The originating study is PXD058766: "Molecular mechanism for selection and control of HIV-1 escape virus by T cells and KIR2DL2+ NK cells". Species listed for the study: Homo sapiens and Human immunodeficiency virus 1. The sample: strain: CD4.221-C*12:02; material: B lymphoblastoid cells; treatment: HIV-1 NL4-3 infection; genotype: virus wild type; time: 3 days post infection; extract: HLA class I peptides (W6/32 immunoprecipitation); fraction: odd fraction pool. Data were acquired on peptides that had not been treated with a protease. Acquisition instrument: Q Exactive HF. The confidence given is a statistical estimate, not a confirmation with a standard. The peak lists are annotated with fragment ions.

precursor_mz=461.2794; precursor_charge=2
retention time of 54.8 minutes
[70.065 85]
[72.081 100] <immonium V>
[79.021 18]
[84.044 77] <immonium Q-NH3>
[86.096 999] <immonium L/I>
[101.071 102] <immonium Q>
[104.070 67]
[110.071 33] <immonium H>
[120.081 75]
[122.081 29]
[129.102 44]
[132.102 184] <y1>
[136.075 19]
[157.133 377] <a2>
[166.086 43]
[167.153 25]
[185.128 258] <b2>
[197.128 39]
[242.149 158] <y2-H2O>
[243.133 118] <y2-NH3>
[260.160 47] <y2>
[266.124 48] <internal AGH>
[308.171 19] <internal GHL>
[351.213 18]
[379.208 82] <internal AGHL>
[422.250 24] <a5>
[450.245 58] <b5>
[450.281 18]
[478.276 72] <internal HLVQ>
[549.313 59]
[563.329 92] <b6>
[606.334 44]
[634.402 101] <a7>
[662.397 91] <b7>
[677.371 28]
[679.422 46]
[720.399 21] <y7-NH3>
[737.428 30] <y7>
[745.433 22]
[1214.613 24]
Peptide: LAAGHLVQL
Chance of being right: 99%
Modified residues: none
Theoretical neutral mass: 920.5444 Da
Cleavages seen: 5 of 8
Protein match: Lanosterol 14-alpha demethylase (CYP51A1, Q16850)
Location: 52-60
Protein's organism: Homo sapiens
Order taken from the database: L1-A2, A3-H5